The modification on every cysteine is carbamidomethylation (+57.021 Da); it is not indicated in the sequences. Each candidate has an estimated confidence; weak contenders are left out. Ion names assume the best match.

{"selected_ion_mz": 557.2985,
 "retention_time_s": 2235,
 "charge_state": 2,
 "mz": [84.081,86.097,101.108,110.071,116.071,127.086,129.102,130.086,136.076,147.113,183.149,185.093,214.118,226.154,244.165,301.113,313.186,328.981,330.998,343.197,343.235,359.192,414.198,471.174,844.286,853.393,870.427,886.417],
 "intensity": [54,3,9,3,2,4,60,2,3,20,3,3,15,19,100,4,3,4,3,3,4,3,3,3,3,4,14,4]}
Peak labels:
m/z 147.113: y1 +K
m/z 244.165: y2 +P
m/z 359.192: y3 +D
m/z 886.417: y8
m/z 343.197: b3 +KVD
m/z 870.427: b8
m/z 129.102: y1-H2O
m/z 130.086: y1-NH3
m/z 226.154: y2-H2O
m/z 101.108: a1
m/z 301.113: int DNA
m/z 414.198: int DNAL
m/z 84.081: Imm-K-NH3
m/z 86.097: Imm-L/I
Leading candidate: KVDNALNDPK (99%)
Chemical formula: C47H80N14O17 | Mass error: -0.1 ppm | Intensity explained: 84% | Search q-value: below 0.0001 | Protein's organism: Glycine max | Measured neutral mass: 1112.582 Da | Residues the ladder does not order: K1-V2, N4-N7

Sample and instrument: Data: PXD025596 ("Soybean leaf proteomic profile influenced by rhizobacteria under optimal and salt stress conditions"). The material is from Glycine max. The sample: material: leaf; setting: growth chamber, vermiculite; time: 28 days after planting. Proteins were digested with trypsin. Instrument of acquisition: Q Exactive HF.